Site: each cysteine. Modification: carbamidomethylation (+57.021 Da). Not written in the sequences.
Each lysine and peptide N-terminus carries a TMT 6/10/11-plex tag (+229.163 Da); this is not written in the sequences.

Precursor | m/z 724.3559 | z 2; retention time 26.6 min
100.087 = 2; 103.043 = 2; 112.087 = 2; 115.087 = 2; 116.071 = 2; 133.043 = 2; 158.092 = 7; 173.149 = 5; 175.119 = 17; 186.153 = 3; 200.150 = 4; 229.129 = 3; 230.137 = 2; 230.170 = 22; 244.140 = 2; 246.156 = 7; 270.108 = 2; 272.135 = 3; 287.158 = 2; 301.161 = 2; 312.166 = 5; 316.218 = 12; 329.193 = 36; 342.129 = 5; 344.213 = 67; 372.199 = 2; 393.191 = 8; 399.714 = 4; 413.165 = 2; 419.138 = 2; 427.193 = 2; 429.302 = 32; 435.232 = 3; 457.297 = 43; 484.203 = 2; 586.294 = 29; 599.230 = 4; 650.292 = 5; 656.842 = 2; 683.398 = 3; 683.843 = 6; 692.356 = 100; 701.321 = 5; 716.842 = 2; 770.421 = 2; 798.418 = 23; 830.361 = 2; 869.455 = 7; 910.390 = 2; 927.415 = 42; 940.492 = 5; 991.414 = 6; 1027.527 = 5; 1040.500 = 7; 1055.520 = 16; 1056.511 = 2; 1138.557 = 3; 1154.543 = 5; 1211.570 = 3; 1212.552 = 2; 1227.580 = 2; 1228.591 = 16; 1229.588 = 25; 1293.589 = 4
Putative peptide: NIPEDAADM(+15.99)AR
Confidence: 0.99
Molecular formula: C56[13C]4H99N16[15N]O22S | Monoisotopic mass: 1446.6976 Da | Protein: Bifunctional purine biosynthesis protein ATIC (Atic, O35567) | Species: Rattus norvegicus
What each peak is:
p-CH4SO^2+ 692.356
b1 344.213
b2 457.297
y9-CH4SO 927.415
y3-CH4SO 329.193
a2 429.302
y6-CH4SO 586.294
b5 798.418
whole tag 230.170
y1 175.119
b8 1055.520
a1 316.218
y3 393.191
y2 246.156
y10-CH4SO 1040.500
y1-NH3 158.092
b6 869.455
y9 991.414
a8 1027.527
int PED 342.129
y7-CH4SO 701.321
b7 940.492
y6 650.292
int PEDAAD 599.230
y2-NH3 229.129
b4 683.398
b9-CH4SO 1138.557
a5 770.421
imm(R-NH3) 112.087
int PEDAA 484.203
int PEDA 413.165
y8-CH4SO 830.361

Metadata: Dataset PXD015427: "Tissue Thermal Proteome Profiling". Source species: Rattus norvegicus. Peptides were generated by digestion with trypsin. Fragmentation was carried out by HCD, with Q Exactive as the instrument.